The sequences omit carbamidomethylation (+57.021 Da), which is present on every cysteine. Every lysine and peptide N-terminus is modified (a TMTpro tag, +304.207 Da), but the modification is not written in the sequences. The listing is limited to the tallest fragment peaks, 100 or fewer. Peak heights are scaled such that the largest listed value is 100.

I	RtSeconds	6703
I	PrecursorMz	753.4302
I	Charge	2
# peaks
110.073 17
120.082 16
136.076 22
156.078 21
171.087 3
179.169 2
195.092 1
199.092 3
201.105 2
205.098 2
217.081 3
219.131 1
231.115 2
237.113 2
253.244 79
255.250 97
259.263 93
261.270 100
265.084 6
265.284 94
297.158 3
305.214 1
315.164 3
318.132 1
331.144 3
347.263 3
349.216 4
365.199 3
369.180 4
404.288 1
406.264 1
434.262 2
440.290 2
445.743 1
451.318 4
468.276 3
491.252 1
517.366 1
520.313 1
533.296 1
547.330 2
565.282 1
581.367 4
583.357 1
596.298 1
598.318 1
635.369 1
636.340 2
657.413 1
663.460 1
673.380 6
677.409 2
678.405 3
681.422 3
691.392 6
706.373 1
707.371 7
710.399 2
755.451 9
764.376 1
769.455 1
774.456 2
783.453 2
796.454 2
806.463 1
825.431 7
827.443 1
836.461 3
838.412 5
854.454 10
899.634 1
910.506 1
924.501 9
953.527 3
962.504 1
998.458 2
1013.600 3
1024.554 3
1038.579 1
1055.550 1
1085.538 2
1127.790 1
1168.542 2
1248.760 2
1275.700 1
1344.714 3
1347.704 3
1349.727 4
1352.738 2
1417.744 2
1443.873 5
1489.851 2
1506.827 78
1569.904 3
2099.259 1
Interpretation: YLEDVMK
Reliability: 0.90
Not ruled out: nothing close
Chemical formula: C56[13C]14H114N10[15N]4O19S | Calculated monoisotopic mass: 1504.8456 Da | Mass error: +0.1 ppm | Taxon: Cricetulus griseus | Precursor neutral mass: 1504.846 Da
Peak annotations: 451.318 -> y(1)+ | 681.422 -> y(3)+ | 796.454 -> y(4)+ | 1038.579 -> y(6)+ | 468.276 -> b(1)+ | 581.367 -> b(2)+ | 710.399 -> b(3)+ | 825.431 -> b(4)+ | 924.501 -> b(5)+ | 1055.550 -> b(6)+ | 440.290 -> a(1)+ | 136.076 -> Y immonium | 305.214 -> cleaved tag

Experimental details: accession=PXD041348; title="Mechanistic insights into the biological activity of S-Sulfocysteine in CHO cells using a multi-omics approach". Derived from Cricetulus griseus. Conditions of this sample: run type: fraction series; strain: CHO-K1 GS; material: cells; extract: tryptic peptides, high pH reversed-phase fraction; fraction: fraction 3. The peptides come from proteins digested with trypsin. These spectra were measured on timsTOF Pro.